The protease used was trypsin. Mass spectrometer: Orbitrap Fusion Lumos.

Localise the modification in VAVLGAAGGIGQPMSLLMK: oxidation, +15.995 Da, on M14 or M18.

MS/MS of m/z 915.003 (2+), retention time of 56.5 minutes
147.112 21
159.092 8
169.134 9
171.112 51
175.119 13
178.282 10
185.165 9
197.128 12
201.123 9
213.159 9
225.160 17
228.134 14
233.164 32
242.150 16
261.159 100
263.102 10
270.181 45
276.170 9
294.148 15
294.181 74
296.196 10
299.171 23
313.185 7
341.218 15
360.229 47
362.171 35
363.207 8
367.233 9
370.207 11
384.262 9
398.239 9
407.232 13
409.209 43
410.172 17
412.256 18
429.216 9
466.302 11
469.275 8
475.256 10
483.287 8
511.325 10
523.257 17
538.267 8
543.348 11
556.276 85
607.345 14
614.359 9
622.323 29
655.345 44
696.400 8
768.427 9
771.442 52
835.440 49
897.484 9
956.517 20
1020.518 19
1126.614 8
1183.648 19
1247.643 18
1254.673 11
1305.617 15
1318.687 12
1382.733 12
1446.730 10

Position of the modification: M18. Written out: VAVLGAAGGIGQPMSLLM(+15.99)K. With the modification on M18 there is a fit to y2 at 294.148, y3 at 407.232 and y5 at 607.345; with it on M14 there is not.

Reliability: confident
Identified fragments: 147.112 -> y1; 294.148 -> y2; 407.232 -> y3; 607.345 -> y5; 835.440 -> y7; 1020.518 -> y9; 1247.643 -> y12; 1318.687 -> y13; 1446.730 -> y15; 171.112 -> b2; 270.181 -> b3; 511.325 -> b6; 696.400 -> b9; 543.348 -> y5-CH4SO; 771.442 -> y7-CH4SO; 956.517 -> y9-CH4SO; 1183.648 -> y12-CH4SO; 228.134 -> int(GGI); 242.150 -> int(LGA); 299.171 -> int(IGQ); 313.185 -> int(LGAA); 341.218 -> int(AVLG); 429.216 -> int(PMSL)